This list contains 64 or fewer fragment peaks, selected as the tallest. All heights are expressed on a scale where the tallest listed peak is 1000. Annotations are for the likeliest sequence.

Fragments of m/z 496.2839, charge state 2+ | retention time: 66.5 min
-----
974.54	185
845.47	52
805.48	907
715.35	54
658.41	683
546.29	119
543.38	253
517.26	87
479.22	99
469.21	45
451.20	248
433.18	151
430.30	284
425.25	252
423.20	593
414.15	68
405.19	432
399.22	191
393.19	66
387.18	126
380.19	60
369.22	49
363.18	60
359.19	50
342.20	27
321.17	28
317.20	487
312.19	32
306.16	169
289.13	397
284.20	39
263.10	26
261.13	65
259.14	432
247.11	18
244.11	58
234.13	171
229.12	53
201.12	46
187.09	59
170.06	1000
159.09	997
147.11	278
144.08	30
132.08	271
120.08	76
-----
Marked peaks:
m/z 147.11: y1
m/z 430.30: y4
m/z 543.38: y5
m/z 658.41: y6
m/z 805.48: y7
m/z 306.16: a2
m/z 284.20: internal ILG
m/z 342.20: internal DIL
m/z 399.22: internal DILG
m/z 120.08: immonium F
m/z 159.09: immonium W
Ranking:
* WFDILGIK (firm)
Molecular formula: C50H74N10O11; Calculated mass: 990.5539 Da; Precursor error: -0.6 ppm; Intensity explained: 40%; Cleavages seen: 5 of 7; Neutral mass: 990.553 Da

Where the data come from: Enzyme used for proteolysis: trypsin.